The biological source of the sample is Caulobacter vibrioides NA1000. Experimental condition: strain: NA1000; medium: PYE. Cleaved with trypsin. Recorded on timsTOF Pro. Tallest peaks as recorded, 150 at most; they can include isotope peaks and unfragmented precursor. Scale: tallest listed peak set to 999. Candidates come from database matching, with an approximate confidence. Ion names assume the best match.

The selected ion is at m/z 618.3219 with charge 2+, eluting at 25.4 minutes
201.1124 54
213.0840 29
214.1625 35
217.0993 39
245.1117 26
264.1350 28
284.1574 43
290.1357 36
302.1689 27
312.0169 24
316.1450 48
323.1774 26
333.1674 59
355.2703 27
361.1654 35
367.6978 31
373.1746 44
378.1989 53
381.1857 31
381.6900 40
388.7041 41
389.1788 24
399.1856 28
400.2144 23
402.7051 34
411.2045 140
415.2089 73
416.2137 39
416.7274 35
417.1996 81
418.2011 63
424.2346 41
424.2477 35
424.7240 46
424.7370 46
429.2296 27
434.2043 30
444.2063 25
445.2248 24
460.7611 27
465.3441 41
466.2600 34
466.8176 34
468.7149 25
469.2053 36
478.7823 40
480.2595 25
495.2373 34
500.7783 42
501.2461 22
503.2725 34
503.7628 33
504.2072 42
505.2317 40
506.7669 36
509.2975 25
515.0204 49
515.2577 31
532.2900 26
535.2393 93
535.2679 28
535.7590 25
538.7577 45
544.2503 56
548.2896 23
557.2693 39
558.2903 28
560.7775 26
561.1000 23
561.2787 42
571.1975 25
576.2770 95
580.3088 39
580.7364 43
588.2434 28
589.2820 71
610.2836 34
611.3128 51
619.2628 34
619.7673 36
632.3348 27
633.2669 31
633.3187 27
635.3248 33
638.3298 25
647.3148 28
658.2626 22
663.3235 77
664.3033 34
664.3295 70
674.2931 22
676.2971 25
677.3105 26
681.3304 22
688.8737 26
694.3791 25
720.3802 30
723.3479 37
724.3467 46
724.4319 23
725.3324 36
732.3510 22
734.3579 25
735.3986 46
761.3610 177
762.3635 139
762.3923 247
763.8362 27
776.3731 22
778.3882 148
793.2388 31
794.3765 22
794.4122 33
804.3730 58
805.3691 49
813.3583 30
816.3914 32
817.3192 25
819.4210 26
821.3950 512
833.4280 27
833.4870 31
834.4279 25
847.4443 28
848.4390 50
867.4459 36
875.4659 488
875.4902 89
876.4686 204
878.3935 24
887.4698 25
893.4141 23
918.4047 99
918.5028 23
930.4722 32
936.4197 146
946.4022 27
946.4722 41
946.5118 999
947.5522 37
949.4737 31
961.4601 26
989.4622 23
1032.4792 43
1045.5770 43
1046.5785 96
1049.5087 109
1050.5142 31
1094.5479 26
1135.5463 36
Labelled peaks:
290.14 y3
323.18 a3
333.17 b3-H2O
361.17 y4
429.23 b8-H2O^2+
535.27 b5
635.32 a6
663.32 b6
762.39 b7
867.45 y9-H2O
875.47 b8
876.47 b8 iso1
946.51 b9
1045.58 b10
Interpretation: VNHPSQVLAVGD
Probability: 98%
Chemical formula: C53H86N16O18 | Precursor error: -1.1 ppm | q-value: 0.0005 | Taxon: Caulobacter vibrioides | Observed mass: 1234.629 Da | Peptide ends: one end was not made by the enzyme